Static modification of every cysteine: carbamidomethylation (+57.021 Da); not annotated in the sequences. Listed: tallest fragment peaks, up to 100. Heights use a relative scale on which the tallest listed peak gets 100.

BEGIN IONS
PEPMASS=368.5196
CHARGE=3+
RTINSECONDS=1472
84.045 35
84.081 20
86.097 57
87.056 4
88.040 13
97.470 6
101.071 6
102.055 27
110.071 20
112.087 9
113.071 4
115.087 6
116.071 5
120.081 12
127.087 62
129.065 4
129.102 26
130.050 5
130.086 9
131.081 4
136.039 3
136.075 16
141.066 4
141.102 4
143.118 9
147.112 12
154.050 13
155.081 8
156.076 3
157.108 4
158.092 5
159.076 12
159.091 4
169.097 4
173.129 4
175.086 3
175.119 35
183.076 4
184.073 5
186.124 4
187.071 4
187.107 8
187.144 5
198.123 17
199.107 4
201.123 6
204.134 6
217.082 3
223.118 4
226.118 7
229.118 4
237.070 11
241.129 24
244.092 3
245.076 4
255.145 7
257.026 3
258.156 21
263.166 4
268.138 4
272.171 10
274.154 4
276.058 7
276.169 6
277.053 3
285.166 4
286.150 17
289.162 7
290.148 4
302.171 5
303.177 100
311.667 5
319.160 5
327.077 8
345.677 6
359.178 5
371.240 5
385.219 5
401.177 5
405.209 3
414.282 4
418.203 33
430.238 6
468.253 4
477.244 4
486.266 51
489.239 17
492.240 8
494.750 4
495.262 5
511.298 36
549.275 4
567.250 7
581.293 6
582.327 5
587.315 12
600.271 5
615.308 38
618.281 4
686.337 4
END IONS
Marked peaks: 175.119 = y(1) +R, 303.177 = y(2) +Q, 418.203 = y(3) +N(+0.98), 489.239 = y(4) +A, 618.281 = y(5) +E, 258.156 = b(2) +TR, 371.240 = b(3) +I, 186.124 = b(3)²⁺, 486.266 = b(4) +D, 615.308 = b(5) +E, 157.108 = y(1)-H2O, 158.092 = y(1)-NH3, 285.166 = y(2)-H2O, 286.150 = y(2)-NH3, 401.177 = y(3)-NH3, 600.271 = y(5)-H2O, 241.129 = b(2)-NH3, 468.253 = b(4)-H2O, 587.315 = a(5), 385.219 = RID internal, 84.045 = imm. E-H2O, 86.097 = imm. L/I, 88.040 = imm. D, 101.071 = imm. Q, 102.055 = imm. E, 112.087 = imm. R-NH3
Suggested sequence: TRIDEAN(+0.98)QR, probability 99%
Monoisotopic mass: 1102.5367 Da
Error: +0.2 ppm
Share of listed intensity explained: 49%
Protein: Synaptosomal-associated protein 25 (Snap25, P60879)
Position in protein: 190-198
Order taken from the database: T1-R2

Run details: Organism of origin: Mus musculus. Sample details: genotype: wild type. Protein digestion was performed with trypsin. Precursors were fragmented using HCD; instrument: Q Exactive Plus.